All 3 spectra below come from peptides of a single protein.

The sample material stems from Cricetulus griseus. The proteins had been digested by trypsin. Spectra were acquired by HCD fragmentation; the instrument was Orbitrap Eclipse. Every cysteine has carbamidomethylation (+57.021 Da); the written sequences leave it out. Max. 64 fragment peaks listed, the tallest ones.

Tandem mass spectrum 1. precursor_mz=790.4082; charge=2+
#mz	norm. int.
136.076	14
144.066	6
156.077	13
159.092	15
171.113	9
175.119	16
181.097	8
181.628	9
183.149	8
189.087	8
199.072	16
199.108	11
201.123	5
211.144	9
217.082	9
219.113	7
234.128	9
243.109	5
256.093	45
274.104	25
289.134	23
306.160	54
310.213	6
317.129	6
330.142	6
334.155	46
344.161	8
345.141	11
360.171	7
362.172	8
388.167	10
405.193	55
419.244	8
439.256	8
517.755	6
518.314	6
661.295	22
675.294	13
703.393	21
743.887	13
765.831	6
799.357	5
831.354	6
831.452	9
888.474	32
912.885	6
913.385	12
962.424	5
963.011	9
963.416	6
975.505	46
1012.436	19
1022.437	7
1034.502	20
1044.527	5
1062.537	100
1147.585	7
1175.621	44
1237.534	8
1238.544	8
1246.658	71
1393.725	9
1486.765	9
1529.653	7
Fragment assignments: 175.119 y1 +R; 306.160 y2 +M; 419.244 y3 +L; 518.314 y4 +V; 703.393 y6 +GQ; 831.452 y7 +Q; 888.474 y8 +G; 975.505 y9 +S; 1062.537 y10 +S; 1175.621 y11 +L; 1246.658 y12 +A; 1393.725 y13 +F; 334.155 b2 +WF; 405.193 b3 +A; 289.134 y2-NH3; 1044.527 y10-H2O; 201.123 internal LS; 219.113 internal FA; 243.109 internal GQG; 330.142 internal SGQG; 159.092 W immonium
Candidates, best first:
- WFALSSGQGQVLMR (99%)

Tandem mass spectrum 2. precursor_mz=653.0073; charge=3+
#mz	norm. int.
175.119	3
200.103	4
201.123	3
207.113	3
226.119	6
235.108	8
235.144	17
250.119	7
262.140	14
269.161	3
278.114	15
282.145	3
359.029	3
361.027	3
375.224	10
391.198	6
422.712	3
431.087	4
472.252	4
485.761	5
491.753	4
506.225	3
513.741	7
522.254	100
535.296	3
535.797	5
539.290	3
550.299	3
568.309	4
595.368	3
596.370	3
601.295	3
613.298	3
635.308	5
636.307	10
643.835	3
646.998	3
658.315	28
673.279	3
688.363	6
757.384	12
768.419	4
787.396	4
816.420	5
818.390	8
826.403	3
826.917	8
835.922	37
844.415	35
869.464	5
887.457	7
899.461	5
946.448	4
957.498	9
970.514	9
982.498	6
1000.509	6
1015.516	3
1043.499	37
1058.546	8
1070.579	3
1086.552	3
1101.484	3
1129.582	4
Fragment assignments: 472.252 y4; 601.295 y5 +E; 658.315 y6 +G; 757.384 y7 +V; 844.415 y8 +S; 422.712 y8++; 957.498 y9 +L; 1058.546 y10 +T; 1129.582 y11 +A; 787.396 y15++; 835.922 y16++ +P; 568.309 b6; 899.461 b9 +PYA; 1000.509 b10 +T; 826.403 y8-H2O; 826.917 y16-H2O++; 269.161 b3-H2O; 550.299 b6-H2O; 982.498 b10-H2O; 491.753 b10-H2O++; 646.998 parent-H2O+++; 282.145 internal PPS; 613.298 internal PPSPYA
Candidates, best first:
- GTKPPSPYATLSVGETSHK (99%)
Probably co-isolated: QSAEEQAQAQAQAQAAAEK/3 at m/z 653.31, with 673.279 b6; 688.363 y7; 816.420 y8; 887.457 y9; 1015.516 y10; 1086.552 y11

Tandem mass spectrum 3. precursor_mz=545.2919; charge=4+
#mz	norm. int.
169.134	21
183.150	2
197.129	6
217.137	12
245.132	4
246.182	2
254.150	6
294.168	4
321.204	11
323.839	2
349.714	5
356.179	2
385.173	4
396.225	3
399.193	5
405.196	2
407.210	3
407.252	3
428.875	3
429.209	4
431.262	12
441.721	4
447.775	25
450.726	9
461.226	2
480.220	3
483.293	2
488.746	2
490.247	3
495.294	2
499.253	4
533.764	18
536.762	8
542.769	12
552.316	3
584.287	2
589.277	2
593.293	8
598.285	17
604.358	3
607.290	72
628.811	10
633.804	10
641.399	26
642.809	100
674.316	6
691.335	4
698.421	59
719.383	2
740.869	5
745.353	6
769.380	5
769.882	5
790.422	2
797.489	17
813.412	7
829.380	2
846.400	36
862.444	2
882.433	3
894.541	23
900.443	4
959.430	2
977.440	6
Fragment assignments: 246.182 y2 +VK; 431.262 y4 +GQ; 641.399 y6 +PL; 321.204 y6++; 698.421 y7 +G; 349.714 y7++; 797.489 y8 +V; 894.541 y9 +P; 447.775 y9++; 483.293 y10++ +A; 294.168 b2 +HR; 407.252 b3 +L; 813.412 b7; 407.210 b7++; 900.443 b8 +S; 450.726 b8++; 499.253 b9++ +P; 542.769 b10++ +S; 607.290 b11++ +E; 405.196 b11+++; 642.809 b12++ +A; 428.875 b12+++; 691.335 b13++ +P; 461.226 b13+++; 740.869 b14++ +V; 769.380 b15++ +G; 882.433 b8-H2O; 441.721 b8-H2O++; 490.247 b9-H2O++; 533.764 b10-H2O++; 598.285 b11-H2O++; 633.804 b12-H2O++; 169.134 internal PV-CO; 197.129 internal PV; 254.150 internal PVG; 385.173 internal PSEA; 396.225 internal PLGQ; 495.294 internal PLGQV; 429.209 b12+++ isotope; 769.882 b15++ isotope
Candidates, best first:
- HRLPHGDSPSEAPVGPLGQVK (99%)
Probably co-isolated: LMTAYNSYK/2 at m/z 545.77, with 245.132 b2; 674.316 y5; 745.353 y6; 846.400 y7; 977.440 y8

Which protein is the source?
Extended synaptotagmin-1 (Esyt1, A0A8C2MCB3).

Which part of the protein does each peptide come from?
GTKPPSPYATLSVGETSHK (803-821), WFALSSGQGQVLMR (882-895), HRLPHGDSPSEAPVGPLGQVK (944-964).

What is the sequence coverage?
Covered: 54 of 1092 residues = 5%.